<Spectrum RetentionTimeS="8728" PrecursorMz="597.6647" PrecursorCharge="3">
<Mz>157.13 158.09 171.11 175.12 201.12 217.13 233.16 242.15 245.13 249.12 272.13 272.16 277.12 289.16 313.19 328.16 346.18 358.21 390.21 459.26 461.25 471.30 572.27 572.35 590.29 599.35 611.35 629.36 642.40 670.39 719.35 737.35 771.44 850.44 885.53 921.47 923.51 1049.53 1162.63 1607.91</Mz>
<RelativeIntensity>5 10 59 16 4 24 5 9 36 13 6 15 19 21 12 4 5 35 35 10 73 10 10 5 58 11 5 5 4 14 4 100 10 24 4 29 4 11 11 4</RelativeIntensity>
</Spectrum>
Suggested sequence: AVTPFLLQAIFEATGGR
Reliability: confident
Alternatives: -
Calculated mass: 1789.9727 Da
Precursor mass error: -0.2 ppm
Explained intensity: 94%
Protein match: Pseudouridine-5'-phosphate glycosidase (psuG, Q5LRR4)
Order not shown by the fragments: A1-V2, P4-L6
Fragment matches:
158.09  y1-NH3
171.11  b2
175.12  y1
201.12  internal VT
217.13  internal PF-CO
242.15  internal LQ
245.13  internal PF
249.12  internal FE-CO
272.13  y3-NH3
272.16  b3
277.12  internal FE
289.16  y3
313.19  internal LQA
328.16  internal TPF-H2O
346.18  internal TPF
358.21  internal PFL
390.21  y4
459.26  internal TPFL
461.25  y5
471.30  internal PFLL
572.27  y6-H2O
590.29  y6
599.35  internal PFLLQ
611.35  b6-H2O
629.36  b6
670.39  internal PFLLQA
719.35  y7-H2O
737.35  y7
850.44  y8
921.47  y9
1049.53  y10
1162.63  y11

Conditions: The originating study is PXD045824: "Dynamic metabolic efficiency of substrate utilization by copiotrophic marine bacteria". Species listed for the study: Alteromonas macleodii and Ruegeria pomeroyi DSS-3. Proteins were cut into peptides with trypsin. Spectrometer: Orbitrap Fusion.